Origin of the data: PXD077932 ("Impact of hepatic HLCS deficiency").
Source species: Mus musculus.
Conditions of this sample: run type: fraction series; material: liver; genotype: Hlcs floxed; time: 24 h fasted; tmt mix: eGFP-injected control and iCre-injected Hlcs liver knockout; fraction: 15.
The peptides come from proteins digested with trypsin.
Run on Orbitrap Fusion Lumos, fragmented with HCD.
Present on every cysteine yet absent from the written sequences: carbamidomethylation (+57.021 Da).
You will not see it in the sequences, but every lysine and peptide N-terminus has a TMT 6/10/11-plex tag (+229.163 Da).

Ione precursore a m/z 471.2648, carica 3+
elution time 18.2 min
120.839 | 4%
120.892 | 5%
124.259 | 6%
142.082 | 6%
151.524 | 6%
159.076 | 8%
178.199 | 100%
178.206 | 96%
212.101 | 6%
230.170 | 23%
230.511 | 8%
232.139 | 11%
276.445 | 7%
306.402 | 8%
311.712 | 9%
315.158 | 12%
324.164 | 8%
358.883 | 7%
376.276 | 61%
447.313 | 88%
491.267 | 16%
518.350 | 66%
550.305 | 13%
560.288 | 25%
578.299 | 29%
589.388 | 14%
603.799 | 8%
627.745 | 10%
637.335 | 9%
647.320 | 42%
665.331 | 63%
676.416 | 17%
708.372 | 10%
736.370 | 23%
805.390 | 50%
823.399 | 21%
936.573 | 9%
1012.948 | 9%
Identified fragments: 376.276 [y1 +K]; 447.313 [y2 +A]; 518.350 [y3 +A]; 589.388 [y4 +A]; 676.416 [y5 +S]; 491.267 [b3 +SSS]; 578.299 [b4 +S]; 665.331 [b5 +S]; 736.370 [b6 +A]; 823.399 [b7 +S]; 560.288 [b4-H2O]; 647.320 [b5-H2O]; 805.390 [b7-H2O]; 550.305 [a4]; 637.335 [a5]; 708.372 [a6]; 159.076 [int SA]; 230.170 [tag ion]
Proposed peptide: SSSSSASAAAK, probability 99%
Chemical formula: C52[13C]8H104N14[15N]2O22; Theoretical neutral mass: 1410.7720 Da; Error: +0.4 ppm; Explained intensity: 63%; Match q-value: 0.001; Order taken from the database: S1-S3